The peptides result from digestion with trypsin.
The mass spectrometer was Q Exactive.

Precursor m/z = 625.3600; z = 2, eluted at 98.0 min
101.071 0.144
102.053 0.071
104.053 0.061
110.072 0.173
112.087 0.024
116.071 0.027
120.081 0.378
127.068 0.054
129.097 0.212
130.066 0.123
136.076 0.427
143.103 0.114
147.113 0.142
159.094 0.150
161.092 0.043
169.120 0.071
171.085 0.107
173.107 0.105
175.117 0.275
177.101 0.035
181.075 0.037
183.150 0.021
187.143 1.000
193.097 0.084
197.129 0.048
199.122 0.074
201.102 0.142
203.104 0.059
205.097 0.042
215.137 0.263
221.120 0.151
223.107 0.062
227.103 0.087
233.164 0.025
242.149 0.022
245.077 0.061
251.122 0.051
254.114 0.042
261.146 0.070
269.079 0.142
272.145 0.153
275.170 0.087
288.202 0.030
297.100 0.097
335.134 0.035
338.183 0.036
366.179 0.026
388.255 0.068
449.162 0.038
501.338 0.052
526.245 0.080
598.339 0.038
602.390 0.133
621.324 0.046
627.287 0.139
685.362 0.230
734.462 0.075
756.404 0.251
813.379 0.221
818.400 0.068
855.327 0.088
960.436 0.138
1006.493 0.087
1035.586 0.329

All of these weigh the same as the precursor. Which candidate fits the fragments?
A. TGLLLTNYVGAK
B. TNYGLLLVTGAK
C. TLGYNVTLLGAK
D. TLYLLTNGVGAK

C

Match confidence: 0.99
What each peak is: Imm-Y at 136.076, y1 at 147.113, a2 at 187.143, b2-H2O at 197.129, b2 at 215.137, LGA internal at 242.149, y3 at 275.170, GYN internal at 335.134, y4 at 388.255, y5 at 501.338, y6 at 602.390, y10 at 1035.586